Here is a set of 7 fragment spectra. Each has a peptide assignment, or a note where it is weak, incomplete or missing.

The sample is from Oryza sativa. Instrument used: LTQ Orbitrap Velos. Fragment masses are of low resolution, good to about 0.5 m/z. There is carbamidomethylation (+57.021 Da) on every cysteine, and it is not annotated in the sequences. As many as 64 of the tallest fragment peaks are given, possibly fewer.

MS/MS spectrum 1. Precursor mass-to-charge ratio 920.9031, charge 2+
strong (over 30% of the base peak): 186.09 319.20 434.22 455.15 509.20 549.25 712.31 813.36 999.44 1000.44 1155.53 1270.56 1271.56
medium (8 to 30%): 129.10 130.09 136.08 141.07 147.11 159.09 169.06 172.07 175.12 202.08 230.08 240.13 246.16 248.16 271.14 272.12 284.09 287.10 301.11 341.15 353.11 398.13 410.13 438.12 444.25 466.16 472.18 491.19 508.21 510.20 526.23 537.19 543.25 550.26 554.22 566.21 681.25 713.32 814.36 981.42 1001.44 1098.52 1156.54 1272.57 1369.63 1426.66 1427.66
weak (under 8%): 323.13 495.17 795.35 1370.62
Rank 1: no confident match

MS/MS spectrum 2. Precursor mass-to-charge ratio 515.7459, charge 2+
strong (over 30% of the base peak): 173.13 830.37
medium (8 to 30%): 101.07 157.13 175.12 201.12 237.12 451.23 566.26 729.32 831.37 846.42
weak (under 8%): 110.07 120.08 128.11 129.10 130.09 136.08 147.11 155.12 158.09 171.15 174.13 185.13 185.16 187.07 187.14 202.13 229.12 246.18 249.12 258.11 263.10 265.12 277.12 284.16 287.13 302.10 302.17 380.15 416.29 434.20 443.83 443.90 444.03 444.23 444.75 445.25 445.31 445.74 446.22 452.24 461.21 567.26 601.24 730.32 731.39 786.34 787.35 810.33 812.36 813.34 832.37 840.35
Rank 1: VVS[+79.9663]PDYIR picked at isotope +2 (confident)
Chemical formula: C43H70N11O16P; Calculated monoisotopic mass: 1027.4740 Da; Backbone bonds with an ion: 4 of 7
Peak assignments: y6 830.37, y1-H2O 157.13, y1 175.12, y3 451.23, y4 566.26, imm. Y 136.08, y3+i 452.24, y3-NH3 434.20, a2 171.15, y4+i 567.26

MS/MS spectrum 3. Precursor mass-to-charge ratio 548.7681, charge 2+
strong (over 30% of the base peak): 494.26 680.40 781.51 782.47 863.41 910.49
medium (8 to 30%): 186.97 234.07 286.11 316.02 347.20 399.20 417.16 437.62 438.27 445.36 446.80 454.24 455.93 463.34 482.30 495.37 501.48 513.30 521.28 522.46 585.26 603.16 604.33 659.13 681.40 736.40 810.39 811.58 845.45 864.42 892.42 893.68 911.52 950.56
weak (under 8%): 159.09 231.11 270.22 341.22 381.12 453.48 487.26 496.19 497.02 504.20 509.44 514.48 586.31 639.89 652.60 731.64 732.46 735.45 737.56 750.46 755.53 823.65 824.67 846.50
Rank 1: WETLS[+79.9663]PKR (fairly confident) or WET[+79.9663]LSPKR (doubtful)
Too few site-determining ions to place the modification firmly.
Chemical formula: C46H74N13O16P; Calculated monoisotopic mass: 1095.5114 Da; Backbone bonds with an ion: 3 of 7
Peak assignments (best match): y6 781.51, y5 680.40, y7 910.49, y6+i 782.47, b2 316.02, y7-H2O 892.42, y7^2 455.93, b3 417.16, y7+i 911.52, y5+i 681.40, b3-H2O 399.20, b7-H3PO4 824.67

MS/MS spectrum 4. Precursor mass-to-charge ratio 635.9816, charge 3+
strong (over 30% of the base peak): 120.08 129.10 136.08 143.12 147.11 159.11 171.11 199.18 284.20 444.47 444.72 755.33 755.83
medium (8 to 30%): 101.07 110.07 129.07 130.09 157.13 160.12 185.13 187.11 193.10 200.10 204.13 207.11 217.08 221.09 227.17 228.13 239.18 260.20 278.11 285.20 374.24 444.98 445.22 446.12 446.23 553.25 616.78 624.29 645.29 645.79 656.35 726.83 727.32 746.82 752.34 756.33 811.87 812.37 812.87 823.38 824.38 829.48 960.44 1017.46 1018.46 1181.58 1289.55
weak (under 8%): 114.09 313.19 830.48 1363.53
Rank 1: unassigned

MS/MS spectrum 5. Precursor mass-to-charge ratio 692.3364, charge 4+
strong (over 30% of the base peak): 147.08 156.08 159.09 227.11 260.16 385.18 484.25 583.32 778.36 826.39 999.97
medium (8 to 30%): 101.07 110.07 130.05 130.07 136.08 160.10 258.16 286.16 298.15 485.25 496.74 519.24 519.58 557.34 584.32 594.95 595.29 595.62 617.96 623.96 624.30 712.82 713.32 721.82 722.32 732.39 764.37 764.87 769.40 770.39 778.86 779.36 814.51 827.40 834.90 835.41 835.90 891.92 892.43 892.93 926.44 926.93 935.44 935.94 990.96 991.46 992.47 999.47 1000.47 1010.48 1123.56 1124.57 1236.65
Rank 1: no reliable match

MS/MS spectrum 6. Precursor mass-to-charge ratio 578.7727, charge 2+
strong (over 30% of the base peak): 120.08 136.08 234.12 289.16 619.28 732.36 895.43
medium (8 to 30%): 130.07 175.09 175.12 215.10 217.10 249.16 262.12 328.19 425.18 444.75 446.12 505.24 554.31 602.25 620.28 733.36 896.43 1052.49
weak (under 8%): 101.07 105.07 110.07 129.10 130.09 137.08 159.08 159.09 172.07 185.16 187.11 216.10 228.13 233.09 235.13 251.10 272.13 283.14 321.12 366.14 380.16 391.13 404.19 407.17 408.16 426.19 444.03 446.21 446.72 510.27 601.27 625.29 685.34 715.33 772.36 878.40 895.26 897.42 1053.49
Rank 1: LET[+79.9663]LDIRDT picked at isotope +1 (confident)
Chemical formula: C45H79N12O21P; Calculated monoisotopic mass: 1154.5220 Da; Backbone bonds with an ion: 4 of 8
Peak assignments: y1 120.08, y6 732.36, y5 619.28, a2 215.10, y2-H2O 217.10, b5-H3PO4 554.31, y6+i 733.36, y5+i 620.28, y5-NH3 602.25, y7-H3PO4^2 408.16, y6-NH3 715.33, y7-H2O 895.26, y3 391.13, y5-H2O 601.27

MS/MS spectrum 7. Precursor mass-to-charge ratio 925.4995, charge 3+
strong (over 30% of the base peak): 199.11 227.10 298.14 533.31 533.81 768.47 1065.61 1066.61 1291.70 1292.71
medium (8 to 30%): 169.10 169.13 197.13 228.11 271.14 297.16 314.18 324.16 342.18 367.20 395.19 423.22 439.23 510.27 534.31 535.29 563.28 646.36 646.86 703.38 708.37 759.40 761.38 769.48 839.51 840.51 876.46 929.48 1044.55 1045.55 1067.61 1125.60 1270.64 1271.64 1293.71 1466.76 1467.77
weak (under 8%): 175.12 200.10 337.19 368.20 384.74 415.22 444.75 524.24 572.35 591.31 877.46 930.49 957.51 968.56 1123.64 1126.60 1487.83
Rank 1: unidentified